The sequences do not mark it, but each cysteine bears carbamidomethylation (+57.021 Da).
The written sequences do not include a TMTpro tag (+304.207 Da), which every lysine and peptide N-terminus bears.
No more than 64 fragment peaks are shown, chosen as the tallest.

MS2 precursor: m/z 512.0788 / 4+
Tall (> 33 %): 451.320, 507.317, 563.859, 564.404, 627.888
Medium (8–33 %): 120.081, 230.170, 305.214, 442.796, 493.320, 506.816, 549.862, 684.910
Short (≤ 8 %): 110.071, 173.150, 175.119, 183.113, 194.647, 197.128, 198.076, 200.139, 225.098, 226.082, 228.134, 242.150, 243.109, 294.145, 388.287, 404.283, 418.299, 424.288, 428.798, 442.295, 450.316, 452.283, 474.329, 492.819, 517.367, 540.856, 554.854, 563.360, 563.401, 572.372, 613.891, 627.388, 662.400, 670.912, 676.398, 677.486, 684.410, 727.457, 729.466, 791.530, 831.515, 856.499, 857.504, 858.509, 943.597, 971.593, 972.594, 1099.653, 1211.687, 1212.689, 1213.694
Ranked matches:
#1 FKEIQNLIK | 0.99
Elemental formula: C77[13C]21H164N16[15N]6O23; Calculated mass: 2044.2866 Da; Error: -0.3 ppm; Bond coverage: 8 of 8; Protein match: Isochorismatase domain-containing protein 1 (ISOC1, Q96CN7); Protein positions: 278-286
Assignments:
imm. F: 120.081
internal NL-CO: 200.139
internal NL: 228.134
internal IQ: 242.150
internal QN: 243.109
intact tag: 305.214
a1: 424.288
b2++: 442.796
y1: 451.320
b1: 452.283
b3++: 507.317
b4-H2O++: 554.854
b4++: 563.859
y2: 564.404
b5++: 627.888
b6-NH3++: 676.398
y3: 677.486
b6++: 684.910
y4: 791.530

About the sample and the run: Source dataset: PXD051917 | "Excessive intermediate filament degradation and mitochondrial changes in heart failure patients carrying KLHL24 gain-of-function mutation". Organism of origin: Homo sapiens. The enzyme used for digestion was trypsin. The instrument was Orbitrap Exploris 480, and the fragmentation method was HCD.